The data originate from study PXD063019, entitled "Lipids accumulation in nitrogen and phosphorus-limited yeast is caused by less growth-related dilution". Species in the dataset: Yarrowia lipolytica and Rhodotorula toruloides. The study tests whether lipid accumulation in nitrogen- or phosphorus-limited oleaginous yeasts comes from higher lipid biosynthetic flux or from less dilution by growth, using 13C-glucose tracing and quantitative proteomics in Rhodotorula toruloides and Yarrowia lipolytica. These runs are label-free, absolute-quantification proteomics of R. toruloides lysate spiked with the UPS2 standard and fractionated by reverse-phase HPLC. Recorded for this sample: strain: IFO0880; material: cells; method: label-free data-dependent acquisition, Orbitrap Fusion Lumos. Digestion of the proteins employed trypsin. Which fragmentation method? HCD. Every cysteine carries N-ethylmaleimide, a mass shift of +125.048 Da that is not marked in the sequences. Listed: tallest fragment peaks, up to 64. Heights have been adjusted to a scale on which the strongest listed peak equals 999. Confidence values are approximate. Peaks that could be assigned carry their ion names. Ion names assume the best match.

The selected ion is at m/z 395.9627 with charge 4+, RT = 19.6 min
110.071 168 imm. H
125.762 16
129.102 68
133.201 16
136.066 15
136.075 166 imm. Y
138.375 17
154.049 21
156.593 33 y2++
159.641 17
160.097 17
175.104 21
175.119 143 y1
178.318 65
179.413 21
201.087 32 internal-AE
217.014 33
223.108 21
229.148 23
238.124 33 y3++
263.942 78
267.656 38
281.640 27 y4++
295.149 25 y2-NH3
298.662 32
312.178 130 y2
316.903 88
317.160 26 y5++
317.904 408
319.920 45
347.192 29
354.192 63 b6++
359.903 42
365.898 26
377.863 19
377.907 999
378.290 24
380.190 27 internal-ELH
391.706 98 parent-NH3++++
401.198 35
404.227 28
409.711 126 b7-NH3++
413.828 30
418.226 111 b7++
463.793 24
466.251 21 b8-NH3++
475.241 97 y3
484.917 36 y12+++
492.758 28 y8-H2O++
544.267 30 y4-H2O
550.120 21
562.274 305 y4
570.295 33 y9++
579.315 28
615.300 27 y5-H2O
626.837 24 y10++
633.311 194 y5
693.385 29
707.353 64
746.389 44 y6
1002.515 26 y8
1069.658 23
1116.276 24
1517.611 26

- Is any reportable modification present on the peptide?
  The answer is no.

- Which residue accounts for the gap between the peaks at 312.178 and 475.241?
  Difference 163.063, in line with tyrosine (Y) (residue mass 163.063).

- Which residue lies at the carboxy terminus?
  Arginine (R).

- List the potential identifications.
  KAELHQQLASYHR [99%]

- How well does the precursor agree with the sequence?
  Computed m/z 395.9628, giving -0.1 ppm error.

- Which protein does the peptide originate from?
  P-loop containing nucleoside triphosphate hydrolase protein (AAT19DRAFT_14112, A0A2T0AAQ8, Rhodotorula toruloides), residues 736 to 748 (other genes whose proteins hold it: 1).

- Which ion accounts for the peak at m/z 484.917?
  The peak at m/z 484.917 is the ion y12+++, which here means the last 12 residues (AELHQQLASYHR), charge 3+.

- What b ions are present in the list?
  b6 and b7.